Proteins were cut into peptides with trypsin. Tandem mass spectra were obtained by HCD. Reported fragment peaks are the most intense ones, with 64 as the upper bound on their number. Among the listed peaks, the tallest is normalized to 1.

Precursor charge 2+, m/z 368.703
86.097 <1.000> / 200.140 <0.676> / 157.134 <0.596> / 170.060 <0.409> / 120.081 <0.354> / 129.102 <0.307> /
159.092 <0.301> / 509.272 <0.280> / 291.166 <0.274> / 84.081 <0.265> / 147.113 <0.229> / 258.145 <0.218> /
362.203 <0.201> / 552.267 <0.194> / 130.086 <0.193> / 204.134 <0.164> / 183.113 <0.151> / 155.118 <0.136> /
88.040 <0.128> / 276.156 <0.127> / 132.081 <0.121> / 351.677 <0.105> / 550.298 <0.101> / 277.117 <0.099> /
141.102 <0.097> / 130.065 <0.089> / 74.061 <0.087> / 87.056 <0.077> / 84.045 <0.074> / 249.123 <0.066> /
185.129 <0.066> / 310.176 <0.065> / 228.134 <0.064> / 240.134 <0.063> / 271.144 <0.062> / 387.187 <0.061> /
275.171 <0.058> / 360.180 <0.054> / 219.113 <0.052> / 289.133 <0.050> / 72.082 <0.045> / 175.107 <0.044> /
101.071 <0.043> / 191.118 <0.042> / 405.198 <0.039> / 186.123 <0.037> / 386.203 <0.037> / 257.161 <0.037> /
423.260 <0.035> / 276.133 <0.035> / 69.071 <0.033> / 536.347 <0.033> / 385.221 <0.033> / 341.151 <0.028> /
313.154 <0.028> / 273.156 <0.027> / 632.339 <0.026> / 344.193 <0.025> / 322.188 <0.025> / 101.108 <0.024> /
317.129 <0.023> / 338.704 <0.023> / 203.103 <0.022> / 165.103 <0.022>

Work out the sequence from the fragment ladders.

The precursor ion (m/z 368.703, charge 2+) has a neutral mass of 735.391 Da.

Here is the y series, read from the C-terminus and starting from water plus a proton (19.018):
y1 147.113: +128.095 = K
y2 204.134: +57.021 = G
y3 291.166: +87.032 = S
y4 362.203: +71.037 = A
y5 509.272: +147.069 = F
Mass difference, last y ion to MH+: 227.13 = a gap that fits A + R, or L/I + N, or Q + V (order open)

That gives {227.13}FASGK; these steps do not settle the rest.

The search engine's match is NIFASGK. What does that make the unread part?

The gap of 227.13 is NI, calculated 227.127.
Peptide mass: 735.392 Da (calculated).

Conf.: firm, 99%
Assigned peaks: K-17 immonium = 84.081 | L/I immonium = 86.097 | a1 = 87.056 | K immonium = 101.108 | F immonium = 120.081 | y1-18 = 129.102 | y1-17 = 130.086 | y1 = 147.113 | y2-18 = 186.123 | FA-28 internal = 191.118 | a2 = 200.140 | y2 = 204.134 | FA internal = 219.113 | b2 = 228.134 | y3-18 = 273.156 | y3 = 291.166 | y4-18 = 344.193 | y4 = 362.203 | y5 = 509.272